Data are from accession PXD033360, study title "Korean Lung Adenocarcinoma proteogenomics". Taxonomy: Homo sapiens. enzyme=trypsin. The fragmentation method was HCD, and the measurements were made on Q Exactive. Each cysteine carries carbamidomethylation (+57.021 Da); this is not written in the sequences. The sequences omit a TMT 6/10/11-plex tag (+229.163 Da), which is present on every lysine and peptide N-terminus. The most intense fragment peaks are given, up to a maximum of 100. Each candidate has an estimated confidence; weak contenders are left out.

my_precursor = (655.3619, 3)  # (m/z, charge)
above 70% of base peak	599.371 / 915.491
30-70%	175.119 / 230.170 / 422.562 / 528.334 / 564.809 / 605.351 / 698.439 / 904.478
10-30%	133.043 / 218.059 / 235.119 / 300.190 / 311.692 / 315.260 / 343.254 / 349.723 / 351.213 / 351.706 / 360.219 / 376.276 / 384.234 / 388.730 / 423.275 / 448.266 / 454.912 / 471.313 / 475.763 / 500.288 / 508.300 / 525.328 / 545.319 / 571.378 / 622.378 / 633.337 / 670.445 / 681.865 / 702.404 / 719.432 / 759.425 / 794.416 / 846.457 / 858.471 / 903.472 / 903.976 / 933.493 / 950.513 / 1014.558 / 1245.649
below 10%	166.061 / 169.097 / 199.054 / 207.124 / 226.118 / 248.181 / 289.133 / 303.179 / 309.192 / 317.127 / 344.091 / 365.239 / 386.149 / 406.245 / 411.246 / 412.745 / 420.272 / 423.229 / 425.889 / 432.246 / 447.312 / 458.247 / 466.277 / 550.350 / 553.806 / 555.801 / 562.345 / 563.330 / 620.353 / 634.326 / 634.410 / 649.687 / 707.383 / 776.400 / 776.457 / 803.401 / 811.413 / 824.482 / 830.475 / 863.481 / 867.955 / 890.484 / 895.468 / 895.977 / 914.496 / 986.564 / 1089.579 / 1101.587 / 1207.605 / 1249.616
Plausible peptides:
* LQGAVCGVSSGPPPPRR [high]
Formula: C81[13C]4H143N26[15N]O24S
Mass error: +0.7 ppm
Explained intensity: 62%
Protein match: C-type mannose receptor 2 (MRC2, Q9UBG0)
Location: 1238-1254
Protein's organism: Homo sapiens
Precursor neutral mass: 1963.064 Da
Order not fixed by the main ion series: P14-R16
Labelled peaks: 133.04: Imm-C(cam) | 175.12: y1 | 218.06: int(CG) | 230.17: tag ion | 303.18: y5-NH3++ | 311.69: y5++ | 315.26: a1 | 317.13: int(VCG) | 343.25: b1 | 351.21: int(PPR) | 351.71: y6-NH3++ | 360.22: y6++ | 388.73: y7++ | 411.25: y3-NH3 | 432.25: y8++ | 448.27: int(PPPR) | 471.31: b2 | 475.76: y9++ | 508.30: y4-NH3 | 525.33: y4 | 528.33: b3 | 545.32: int(PPPPR) | 553.81: y11++ | 571.38: a4 | 599.37: b4 | 605.35: y5-NH3 | 622.38: y5 | 649.69: parent-NH3+++ | 670.45: a5 | 698.44: b5 | 702.40: y6-NH3 | 719.43: y6 | 759.43: y7-NH3 | 776.46: y7 | 811.41: y16++ | 830.48: a6 | 846.46: y8-NH3 | 858.47: b6 | 863.48: y8 | 915.49: b7 | 933.49: y9-NH3 | 950.51: y9 | 986.56: a8 | 1014.56: b8 | 1089.58: y11-NH3 | 1101.59: b9 | 1245.65: b11 | 1249.62: y12-NH3